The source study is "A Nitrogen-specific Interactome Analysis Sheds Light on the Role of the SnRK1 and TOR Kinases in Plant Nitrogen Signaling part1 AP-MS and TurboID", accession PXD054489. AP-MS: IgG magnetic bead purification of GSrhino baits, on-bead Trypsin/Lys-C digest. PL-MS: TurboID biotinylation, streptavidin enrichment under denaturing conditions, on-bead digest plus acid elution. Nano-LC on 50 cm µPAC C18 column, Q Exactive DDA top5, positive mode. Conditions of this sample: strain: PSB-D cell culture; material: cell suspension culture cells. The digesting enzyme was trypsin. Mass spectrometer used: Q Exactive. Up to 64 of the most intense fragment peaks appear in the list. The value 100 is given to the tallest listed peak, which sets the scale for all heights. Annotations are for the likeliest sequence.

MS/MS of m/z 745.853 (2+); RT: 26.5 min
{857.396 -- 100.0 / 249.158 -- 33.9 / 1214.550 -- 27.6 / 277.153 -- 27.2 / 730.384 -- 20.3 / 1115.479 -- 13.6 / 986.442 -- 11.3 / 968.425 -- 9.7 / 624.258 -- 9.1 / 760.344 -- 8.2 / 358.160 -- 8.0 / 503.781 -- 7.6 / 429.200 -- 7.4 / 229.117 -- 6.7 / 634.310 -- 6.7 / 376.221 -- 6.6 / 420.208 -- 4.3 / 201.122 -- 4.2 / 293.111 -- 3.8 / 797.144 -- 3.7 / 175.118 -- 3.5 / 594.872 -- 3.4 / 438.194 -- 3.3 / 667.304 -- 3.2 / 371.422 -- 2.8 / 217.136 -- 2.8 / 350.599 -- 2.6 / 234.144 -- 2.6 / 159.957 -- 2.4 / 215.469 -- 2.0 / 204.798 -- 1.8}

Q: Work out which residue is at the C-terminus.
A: Lysine [K].

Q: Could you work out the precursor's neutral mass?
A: The calculation (m/z − 1.00728) × 2 returns 1489.691 Da.

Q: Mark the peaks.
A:
y2 234.144
y4 420.208
y7 760.344
y8 857.396
y8^2 429.200
y9 986.442
y10 1115.479
y11 1214.550
b2 277.153
b3 376.221
b5 634.310
y9-18 968.425
a2 249.158
internal VE-28 201.122
internal VE 229.117
internal VEE 358.160
internal PPQD 438.194
internal PPQDAD 624.258

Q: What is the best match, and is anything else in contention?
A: YIVEEPPQDADSK 99%

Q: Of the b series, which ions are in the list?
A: b2, b3 and b5.

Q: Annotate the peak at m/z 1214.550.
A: Peak at m/z 1214.550, assigned y11: the last 11 residues (VEEPPQDADSK), charge 1+.